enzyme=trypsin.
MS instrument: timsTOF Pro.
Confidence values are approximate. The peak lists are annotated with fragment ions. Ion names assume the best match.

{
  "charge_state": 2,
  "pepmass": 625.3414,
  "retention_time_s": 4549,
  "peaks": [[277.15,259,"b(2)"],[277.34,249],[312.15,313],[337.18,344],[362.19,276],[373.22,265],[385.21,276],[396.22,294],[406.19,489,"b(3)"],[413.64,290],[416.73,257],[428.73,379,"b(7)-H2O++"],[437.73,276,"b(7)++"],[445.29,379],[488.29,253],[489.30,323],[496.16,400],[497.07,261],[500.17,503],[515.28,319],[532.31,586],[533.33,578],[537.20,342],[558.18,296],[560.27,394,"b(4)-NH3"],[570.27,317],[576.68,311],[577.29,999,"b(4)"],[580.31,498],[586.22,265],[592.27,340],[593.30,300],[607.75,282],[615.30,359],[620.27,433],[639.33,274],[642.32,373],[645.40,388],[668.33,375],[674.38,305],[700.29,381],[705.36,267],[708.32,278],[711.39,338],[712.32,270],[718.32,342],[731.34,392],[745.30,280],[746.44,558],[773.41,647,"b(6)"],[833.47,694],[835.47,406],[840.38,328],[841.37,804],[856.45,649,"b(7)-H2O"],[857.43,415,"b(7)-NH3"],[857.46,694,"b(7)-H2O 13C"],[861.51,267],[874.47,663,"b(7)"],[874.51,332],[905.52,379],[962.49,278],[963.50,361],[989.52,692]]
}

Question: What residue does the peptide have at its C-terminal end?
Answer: That is leucine or isoleucine (L/I).

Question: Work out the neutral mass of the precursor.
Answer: 1248.668 Da, calculated as (m/z − 1.00728) × 2.

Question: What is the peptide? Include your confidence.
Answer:
1. YLEK[+43.0058]PVTMLL [high]

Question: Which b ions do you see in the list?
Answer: b2, b3, b4, b6 and b7.

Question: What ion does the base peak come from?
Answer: For m/z 577.29, the assignment is b(4): the first 4 residues (YLEK), charge 1+.